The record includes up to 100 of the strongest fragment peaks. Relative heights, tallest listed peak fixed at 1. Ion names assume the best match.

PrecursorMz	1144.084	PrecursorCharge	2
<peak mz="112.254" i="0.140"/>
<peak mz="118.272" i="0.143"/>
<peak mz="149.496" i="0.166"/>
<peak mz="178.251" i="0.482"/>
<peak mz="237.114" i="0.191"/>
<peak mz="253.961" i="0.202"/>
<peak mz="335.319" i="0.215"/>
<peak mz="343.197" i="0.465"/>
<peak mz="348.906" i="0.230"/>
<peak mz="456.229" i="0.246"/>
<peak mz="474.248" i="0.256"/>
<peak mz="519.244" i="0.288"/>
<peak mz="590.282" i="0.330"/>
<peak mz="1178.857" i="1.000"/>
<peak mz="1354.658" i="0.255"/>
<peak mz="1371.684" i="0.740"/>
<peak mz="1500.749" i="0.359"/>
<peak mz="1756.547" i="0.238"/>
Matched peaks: 1371.684 = y12, 343.197 = b3, 1500.749 = y13, 590.282 = y5, 519.244 = y4, 474.248 = b4, 1354.658 = y12-NH3, 456.229 = b4-H2O
Plausible peptides:
- TLQMLTVEPSKNNQIANEEK | probable
Mods: none
Calculated mass: 2286.1526 Da
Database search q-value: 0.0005
Observed mass: 2286.153 Da
Residues whose order the peaks leave open: T1-Q3, L5-V7, P9-I15, N17-K20

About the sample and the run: Recorded for this sample: organism: Saccharomyces cerevisiae. Protein cleavage by trypsin. Frag. method: HCD.